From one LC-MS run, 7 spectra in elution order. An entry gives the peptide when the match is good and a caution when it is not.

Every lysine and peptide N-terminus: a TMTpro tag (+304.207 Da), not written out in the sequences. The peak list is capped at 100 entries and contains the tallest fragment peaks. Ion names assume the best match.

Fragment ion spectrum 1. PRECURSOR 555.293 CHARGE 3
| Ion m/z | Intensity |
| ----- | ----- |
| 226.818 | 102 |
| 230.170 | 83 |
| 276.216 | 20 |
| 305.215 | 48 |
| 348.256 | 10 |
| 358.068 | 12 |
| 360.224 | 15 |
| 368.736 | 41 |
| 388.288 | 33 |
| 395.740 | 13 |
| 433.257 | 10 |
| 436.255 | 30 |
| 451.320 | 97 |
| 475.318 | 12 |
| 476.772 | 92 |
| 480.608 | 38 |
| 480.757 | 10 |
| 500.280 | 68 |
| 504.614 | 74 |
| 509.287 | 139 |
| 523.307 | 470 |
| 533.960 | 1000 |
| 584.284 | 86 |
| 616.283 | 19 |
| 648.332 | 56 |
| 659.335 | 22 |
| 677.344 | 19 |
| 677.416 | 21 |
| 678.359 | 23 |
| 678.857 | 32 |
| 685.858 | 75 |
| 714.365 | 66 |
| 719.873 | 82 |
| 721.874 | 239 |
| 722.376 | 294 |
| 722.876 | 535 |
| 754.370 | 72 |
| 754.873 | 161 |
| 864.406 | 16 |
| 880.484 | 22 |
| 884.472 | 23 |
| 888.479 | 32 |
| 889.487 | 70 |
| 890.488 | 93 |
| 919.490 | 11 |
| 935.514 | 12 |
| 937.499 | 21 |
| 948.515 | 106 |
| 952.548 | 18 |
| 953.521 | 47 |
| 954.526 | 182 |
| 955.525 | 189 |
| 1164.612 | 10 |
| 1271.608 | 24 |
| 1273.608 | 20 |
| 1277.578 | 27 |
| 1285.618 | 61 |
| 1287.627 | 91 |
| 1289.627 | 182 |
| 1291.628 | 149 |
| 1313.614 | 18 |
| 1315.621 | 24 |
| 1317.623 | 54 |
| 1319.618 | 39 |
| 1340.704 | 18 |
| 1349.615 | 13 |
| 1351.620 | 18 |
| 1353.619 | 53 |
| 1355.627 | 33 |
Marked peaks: 451.32 (y(1)+ +K), 368.74 (y(3)++ +RE), 433.26 (y(4)++ +E), 476.77 (y(5)++ +S), 436.26 (b(1)+ +M), 360.22 (y(3)-NH3++), 935.51 (y(5)-NH3+), 1164.61 (y(7)-CH4SO+), 648.33 (b(3)-CH4SO+), 864.41 (b(5)-CH4SO+), 533.96 (precursor-CH4SO+++), 305.22 (cleaved tag)
Match: MM(+15.99)ESEREK (80%); else M(+15.99)MESEREK (10%)
Measured neutral mass: 1662.857 Da

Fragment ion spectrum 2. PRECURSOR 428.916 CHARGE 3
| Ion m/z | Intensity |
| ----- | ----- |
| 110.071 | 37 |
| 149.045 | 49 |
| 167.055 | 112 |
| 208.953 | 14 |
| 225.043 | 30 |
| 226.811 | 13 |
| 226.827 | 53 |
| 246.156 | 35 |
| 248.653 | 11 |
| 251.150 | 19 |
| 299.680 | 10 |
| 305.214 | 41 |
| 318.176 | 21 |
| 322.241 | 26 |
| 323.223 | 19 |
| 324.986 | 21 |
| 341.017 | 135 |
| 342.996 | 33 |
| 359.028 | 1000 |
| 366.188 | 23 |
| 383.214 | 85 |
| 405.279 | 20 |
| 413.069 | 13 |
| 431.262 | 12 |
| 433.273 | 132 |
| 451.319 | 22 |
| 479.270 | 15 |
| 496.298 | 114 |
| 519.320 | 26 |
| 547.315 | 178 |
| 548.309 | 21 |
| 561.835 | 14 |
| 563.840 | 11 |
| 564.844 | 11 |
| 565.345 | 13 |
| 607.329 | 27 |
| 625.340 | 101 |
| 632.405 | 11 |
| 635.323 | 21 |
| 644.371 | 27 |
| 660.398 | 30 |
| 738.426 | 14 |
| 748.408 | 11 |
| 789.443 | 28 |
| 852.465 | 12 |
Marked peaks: 246.16 (y(2)+ +AR), 383.21 (y(3)+ +H), 496.30 (y(4)+ +L), 248.65 (y(4)++), 625.34 (y(5)+ +E), 738.43 (y(6)+ +L), 852.47 (y(7)+ +N), 433.27 (b(1)+ +Q), 547.32 (b(2)+ +N), 660.40 (b(3)+ +L), 789.44 (b(4)+ +E), 366.19 (y(3)-NH3+), 479.27 (y(4)-NH3+), 607.33 (y(5)-H2O+), 405.28 (a(1)+), 519.32 (a(2)+), 632.41 (a(3)+), 110.07 (imm. H), 305.21 (cleaved tag)
Match: QNLELHAR (99%)
Molecular formula: C49[13C]7H94N16[15N]2O16 | Measured neutral mass: 1283.726 Da

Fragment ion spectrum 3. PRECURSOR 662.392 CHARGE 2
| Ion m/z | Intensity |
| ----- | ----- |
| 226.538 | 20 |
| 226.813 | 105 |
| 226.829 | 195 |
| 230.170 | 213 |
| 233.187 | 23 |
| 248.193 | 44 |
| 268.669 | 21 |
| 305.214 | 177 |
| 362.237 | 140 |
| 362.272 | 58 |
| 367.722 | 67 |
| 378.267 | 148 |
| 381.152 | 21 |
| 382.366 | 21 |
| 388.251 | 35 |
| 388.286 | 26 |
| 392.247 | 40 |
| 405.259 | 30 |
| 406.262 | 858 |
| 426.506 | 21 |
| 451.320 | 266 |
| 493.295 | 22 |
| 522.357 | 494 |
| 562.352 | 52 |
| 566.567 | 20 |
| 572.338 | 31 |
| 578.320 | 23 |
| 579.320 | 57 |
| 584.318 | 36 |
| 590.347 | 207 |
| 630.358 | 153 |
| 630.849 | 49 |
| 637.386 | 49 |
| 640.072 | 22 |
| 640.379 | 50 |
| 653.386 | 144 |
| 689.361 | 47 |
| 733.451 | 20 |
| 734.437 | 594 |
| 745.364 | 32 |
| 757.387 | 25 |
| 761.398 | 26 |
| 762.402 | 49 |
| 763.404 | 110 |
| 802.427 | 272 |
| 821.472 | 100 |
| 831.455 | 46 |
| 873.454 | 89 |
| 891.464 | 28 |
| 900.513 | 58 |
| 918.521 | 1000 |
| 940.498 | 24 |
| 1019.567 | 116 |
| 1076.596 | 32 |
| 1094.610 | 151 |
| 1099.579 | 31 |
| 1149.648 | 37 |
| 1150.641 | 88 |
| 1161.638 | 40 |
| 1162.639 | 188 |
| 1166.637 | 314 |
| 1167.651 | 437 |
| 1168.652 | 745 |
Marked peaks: 451.32 (y(1)+ +K), 522.36 (y(2)+ +A), 637.39 (y(3)+ +D), 734.44 (y(4)+ +P), 367.72 (y(4)++), 821.47 (y(5)+ +S), 918.52 (y(6)+ +P), 406.26 (b(1)+ +T), 590.35 (b(3)+ +PS), 802.43 (b(5)+ +PD), 900.51 (y(6)-H2O+), 572.34 (b(3)-H2O+), 378.27 (a(1)+), 562.35 (a(3)+), 653.39 (precursor-H2O++), 305.21 (cleaved tag)
Match: TPSPDAK (99%)
Molecular formula: C46[13C]14H100N10[15N]4O18 | Measured neutral mass: 1322.769 Da

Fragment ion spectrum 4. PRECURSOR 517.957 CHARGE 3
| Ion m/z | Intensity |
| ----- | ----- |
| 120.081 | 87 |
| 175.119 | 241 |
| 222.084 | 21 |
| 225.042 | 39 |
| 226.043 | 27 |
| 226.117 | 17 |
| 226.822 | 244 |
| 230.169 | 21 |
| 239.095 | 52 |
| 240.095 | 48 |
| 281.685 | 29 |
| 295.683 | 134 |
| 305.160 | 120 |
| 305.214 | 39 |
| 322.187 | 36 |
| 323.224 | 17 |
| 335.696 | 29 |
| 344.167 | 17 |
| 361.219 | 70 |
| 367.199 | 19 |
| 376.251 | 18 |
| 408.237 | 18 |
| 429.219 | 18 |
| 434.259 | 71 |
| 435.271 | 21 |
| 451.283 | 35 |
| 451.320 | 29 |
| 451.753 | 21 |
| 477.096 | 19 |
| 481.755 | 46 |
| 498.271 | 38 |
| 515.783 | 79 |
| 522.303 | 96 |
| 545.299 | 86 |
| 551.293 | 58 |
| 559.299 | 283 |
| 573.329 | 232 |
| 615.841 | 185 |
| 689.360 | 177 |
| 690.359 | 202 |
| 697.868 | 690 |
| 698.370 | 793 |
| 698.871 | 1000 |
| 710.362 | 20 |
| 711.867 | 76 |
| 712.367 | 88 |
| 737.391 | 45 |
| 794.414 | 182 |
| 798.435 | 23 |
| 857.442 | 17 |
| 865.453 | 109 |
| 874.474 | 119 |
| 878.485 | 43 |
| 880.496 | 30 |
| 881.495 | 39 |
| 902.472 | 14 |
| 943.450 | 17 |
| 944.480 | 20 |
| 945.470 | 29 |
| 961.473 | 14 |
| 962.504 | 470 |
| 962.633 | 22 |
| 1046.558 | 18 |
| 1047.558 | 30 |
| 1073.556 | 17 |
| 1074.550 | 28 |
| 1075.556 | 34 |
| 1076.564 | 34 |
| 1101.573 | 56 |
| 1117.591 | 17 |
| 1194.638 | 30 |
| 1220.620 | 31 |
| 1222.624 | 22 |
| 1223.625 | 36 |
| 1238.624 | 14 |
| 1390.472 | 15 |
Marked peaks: 175.12 (y(1)+ +R), 322.19 (y(2)+ +F), 435.27 (y(3)+ +L), 522.30 (y(4)+ +S), 737.39 (y(6)+ +SQ), 794.41 (y(7)+ +G), 865.45 (y(8)+ +A), 962.50 (y(9)+ +P), 481.76 (y(9)++), 434.26 (b(1)+ +E), 295.68 (b(2)++ +R), 408.24 (b(5)++ +PAG), 451.75 (b(6)++ +S), 515.78 (b(7)++ +Q), 1117.59 (b(8)+ +S), 559.30 (b(8)++), 615.84 (b(9)++ +L), 305.16 (y(2)-NH3+), 945.47 (y(9)-NH3+), 1101.57 (y(10)-NH3+), 551.29 (y(10)-NH3++), 573.33 (b(2)-NH3+), 335.70 (b(3)-NH3++), 798.44 (b(5)-NH3+), 226.12 (int. PAG), 120.08 (imm. F), 305.21 (cleaved tag)
Match: ERPAGSQSLFR (99%)
Molecular formula: C61[13C]7H111N19[15N]2O20 | Measured neutral mass: 1550.849 Da

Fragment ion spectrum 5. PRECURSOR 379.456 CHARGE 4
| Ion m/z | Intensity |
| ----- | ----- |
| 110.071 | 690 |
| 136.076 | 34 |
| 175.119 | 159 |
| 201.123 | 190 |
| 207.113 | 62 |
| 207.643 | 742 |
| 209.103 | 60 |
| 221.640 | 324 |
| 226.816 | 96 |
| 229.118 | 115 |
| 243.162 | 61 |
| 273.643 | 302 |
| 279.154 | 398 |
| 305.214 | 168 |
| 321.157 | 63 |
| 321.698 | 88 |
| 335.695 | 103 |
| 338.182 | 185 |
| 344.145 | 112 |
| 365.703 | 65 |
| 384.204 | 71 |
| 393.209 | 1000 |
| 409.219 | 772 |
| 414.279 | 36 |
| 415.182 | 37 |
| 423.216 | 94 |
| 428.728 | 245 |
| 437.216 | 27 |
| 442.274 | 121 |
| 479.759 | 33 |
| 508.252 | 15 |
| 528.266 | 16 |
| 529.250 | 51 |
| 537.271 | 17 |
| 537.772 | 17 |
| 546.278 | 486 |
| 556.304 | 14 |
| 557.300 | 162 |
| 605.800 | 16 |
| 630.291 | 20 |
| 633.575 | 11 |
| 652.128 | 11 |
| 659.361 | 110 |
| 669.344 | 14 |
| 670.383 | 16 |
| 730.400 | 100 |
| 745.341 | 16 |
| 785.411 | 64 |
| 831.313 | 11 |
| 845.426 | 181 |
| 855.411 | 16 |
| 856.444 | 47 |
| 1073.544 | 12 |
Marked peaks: 175.12 (y(1)+ +R), 338.18 (y(2)+ +Y), 409.22 (y(3)+ +A), 546.28 (y(4)+ +H), 273.64 (y(4)++), 659.36 (y(5)+ +L), 730.40 (y(6)+ +A), 365.70 (y(6)++), 845.43 (y(7)+ +D), 423.22 (y(7)++), 479.76 (y(8)++ +L), 1073.54 (y(9)+ +D), 537.27 (y(9)++), 442.27 (b(1)+ +H), 221.64 (b(1)++), 557.30 (b(2)+ +D), 279.15 (b(2)++), 670.38 (b(3)+ +L), 335.70 (b(3)++), 785.41 (b(4)+ +D), 393.21 (b(4)++), 856.44 (b(5)+ +A), 428.73 (b(5)++), 321.16 (y(2)-NH3+), 529.25 (y(4)-NH3+), 528.27 (y(9)-H2O++), 384.20 (b(4)-H2O++), 414.28 (a(1)+), 201.12 (int. DL-CO), 209.10 (int. HA), 229.12 (int. DL), 344.15 (int. DLD), 415.18 (int. DLDA), 437.22 (int. DALH), 110.07 (imm. H), 136.08 (imm. Y), 305.21 (cleaved tag), 537.77 (y(9)++ isotope)
Match: HDLDALHAYR (99%)
Molecular formula: C61[13C]7H104N18[15N]2O19 | Measured neutral mass: 1513.795 Da

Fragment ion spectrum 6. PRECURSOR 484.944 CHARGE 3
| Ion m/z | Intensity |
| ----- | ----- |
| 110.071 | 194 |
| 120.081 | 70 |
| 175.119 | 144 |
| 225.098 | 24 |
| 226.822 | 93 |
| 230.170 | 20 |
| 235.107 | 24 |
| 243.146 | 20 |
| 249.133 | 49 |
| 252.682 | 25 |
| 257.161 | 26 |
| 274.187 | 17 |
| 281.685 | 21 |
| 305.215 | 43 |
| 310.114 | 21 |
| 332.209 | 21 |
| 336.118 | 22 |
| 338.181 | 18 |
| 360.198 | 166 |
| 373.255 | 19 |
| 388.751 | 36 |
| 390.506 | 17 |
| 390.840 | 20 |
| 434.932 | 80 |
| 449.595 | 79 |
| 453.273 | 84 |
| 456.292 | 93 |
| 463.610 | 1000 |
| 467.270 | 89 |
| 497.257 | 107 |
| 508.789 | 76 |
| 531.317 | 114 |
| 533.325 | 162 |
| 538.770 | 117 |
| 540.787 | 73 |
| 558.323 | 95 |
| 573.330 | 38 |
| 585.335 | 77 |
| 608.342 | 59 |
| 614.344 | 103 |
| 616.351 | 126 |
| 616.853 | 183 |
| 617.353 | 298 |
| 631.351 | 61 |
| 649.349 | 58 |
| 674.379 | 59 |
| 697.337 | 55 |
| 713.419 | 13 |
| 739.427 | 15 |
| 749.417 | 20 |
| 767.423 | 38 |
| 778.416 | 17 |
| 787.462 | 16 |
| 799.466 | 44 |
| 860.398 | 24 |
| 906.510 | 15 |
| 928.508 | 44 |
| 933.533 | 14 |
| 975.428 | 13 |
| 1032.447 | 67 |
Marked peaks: 175.12 (y(1)+ +R), 274.19 (y(2)+ +V), 373.26 (y(3)+ +V), 933.53 (b(5)+), 467.27 (b(5)++), 540.79 (b(6)++ +M(+15.99)), 257.16 (y(2)-NH3+), 456.29 (y(4)-CH4SO+), 585.34 (y(5)-CH4SO+), 799.47 (y(7)-CH4SO+), 928.51 (y(8)-CH4SO+), 573.33 (b(2)-NH3+), 674.38 (b(3)-NH3+), 787.46 (b(4)-NH3+), 463.61 (precursor-CH4SO+++), 305.22 (cleaved tag)
Match: RETLEM(+15.99)VVR (90%)
Molecular formula: C55[13C]7H110N16[15N]2O19S | Measured neutral mass: 1451.810 Da

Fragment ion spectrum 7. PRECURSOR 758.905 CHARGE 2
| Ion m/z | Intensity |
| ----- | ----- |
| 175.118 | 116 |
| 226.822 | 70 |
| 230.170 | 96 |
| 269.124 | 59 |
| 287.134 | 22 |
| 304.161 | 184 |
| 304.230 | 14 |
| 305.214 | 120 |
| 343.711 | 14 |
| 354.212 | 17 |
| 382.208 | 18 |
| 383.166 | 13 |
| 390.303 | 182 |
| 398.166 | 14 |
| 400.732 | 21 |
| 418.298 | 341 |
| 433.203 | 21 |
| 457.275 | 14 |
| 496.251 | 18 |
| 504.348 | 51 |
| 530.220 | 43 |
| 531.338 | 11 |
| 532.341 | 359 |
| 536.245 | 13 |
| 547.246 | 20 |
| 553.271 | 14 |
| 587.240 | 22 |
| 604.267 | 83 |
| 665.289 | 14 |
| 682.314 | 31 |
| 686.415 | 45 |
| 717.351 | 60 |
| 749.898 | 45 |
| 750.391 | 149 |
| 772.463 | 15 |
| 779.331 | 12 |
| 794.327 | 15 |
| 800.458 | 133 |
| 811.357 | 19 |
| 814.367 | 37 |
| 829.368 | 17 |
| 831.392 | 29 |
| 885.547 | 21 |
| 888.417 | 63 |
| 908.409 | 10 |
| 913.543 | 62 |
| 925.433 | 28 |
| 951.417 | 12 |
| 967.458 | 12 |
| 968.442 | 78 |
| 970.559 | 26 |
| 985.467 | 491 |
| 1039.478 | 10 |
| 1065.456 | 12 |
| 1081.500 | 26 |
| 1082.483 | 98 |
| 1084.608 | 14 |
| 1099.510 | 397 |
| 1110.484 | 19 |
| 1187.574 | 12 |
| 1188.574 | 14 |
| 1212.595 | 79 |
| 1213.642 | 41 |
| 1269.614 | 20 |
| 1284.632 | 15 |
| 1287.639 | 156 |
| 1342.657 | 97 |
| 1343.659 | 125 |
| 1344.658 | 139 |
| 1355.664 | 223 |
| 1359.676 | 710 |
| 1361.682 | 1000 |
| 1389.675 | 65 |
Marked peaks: 175.12 (y(1)+ +R), 304.16 (y(2)+ +E), 433.20 (y(3)+ +E), 547.25 (y(4)+ +N), 604.27 (y(5)+ +G), 717.35 (y(6)+ +I), 831.39 (y(7)+ +N), 888.42 (y(8)+ +G), 985.47 (y(9)+ +P), 1099.51 (y(10)+ +N), 418.30 (b(1)+ +I), 532.34 (b(2)+ +N), 686.42 (b(4)+ +PG), 800.46 (b(5)+ +N), 913.54 (b(6)+ +I), 970.56 (b(7)+ +G), 1084.61 (b(8)+ +N), 1213.64 (b(9)+ +E), 287.13 (y(2)-NH3+), 530.22 (y(4)-NH3+), 587.24 (y(5)-NH3+), 814.37 (y(7)-NH3+), 967.46 (y(9)-H2O+), 968.44 (y(9)-NH3+), 1081.50 (y(10)-H2O+), 1082.48 (y(10)-NH3+), 390.30 (a(1)+), 504.35 (a(2)+), 772.46 (a(5)+), 885.55 (a(6)+), 749.90 (precursor-H2O++), 750.39 (precursor-NH3++), 269.12 (int. NPG), 382.21 (int. PGNI), 383.17 (int. NPGN), 553.27 (int. PGNIGN), 305.21 (cleaved tag)
Match: INPGNIGNEER (99%)
Molecular formula: C57[13C]7H106N18[15N]2O22 | Measured neutral mass: 1515.795 Da

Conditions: Peptides were produced with trypsin as the protease. The instrument used was Orbitrap Fusion Lumos.